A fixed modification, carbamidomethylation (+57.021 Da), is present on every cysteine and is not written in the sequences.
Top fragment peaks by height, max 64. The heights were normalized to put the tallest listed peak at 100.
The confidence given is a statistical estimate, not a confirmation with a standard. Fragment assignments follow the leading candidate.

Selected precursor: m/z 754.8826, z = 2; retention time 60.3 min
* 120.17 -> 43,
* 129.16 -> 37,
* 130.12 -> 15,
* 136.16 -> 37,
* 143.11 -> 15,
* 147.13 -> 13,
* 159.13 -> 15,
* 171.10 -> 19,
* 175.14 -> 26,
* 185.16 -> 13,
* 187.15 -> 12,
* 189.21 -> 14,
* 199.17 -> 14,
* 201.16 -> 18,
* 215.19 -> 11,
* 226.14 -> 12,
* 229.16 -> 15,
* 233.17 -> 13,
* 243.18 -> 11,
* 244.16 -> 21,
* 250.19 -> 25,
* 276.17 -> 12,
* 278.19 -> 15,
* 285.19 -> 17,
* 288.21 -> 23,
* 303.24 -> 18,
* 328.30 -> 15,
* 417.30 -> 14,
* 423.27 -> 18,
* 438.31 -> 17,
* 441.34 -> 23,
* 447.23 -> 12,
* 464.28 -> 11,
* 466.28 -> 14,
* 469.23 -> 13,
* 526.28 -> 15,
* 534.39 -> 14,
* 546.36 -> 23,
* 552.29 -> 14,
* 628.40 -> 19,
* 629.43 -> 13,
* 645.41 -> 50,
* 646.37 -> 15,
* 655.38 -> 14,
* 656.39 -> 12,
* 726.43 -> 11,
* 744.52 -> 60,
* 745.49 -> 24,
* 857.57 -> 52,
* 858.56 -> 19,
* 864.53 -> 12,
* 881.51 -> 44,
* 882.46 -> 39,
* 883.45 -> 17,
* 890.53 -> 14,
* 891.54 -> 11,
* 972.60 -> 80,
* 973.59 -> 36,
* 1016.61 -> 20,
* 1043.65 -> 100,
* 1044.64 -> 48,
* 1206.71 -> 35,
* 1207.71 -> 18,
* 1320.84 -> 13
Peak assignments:
mz,ion
175.14,y1 +R
288.21,y2 +I
417.30,y3 +E
546.36,y4 +E
645.41,y5 +V
744.52,y6 +V
857.57,y7 +L
972.60,y8 +D
1043.65,y9 +A
1206.71,y10 +Y
1320.84,y11 +N
189.21,b2 +ST
303.24,b3 +N
466.28,b4 +Y
864.53,b8
628.40,y5-NH3
726.43,y6-H2O
171.10,b2-H2O
285.19,b3-H2O
438.31,a4
136.16,imm Y
646.37,y5 M+1
745.49,y6 M+1
858.56,y7 M+1
973.59,y8 M+1
1044.64,y9 M+1
1207.71,y10 M+1
Putative peptide: STNYADLVVEEIR 99%
Modifications: none
Elemental formula: C65H105N17O24
Monoisotopic mass: 1507.7518 Da
Intensity explained: 56%
Bond coverage: 11 of 12
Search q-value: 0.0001
Protein's organism: Exaiptasia diaphana

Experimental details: The origin of the sample is Exaiptasia diaphana. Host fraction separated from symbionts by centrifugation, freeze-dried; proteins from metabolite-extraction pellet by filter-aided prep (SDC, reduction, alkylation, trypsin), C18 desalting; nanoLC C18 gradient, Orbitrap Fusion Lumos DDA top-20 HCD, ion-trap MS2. Sample details: material: host tissue fraction (symbionts removed). Proteins were subjected to digestion with trypsin. Which instrument and fragmentation? Orbitrap Fusion Lumos and HCD. Fragment m/z values are accurate only to about 0.5.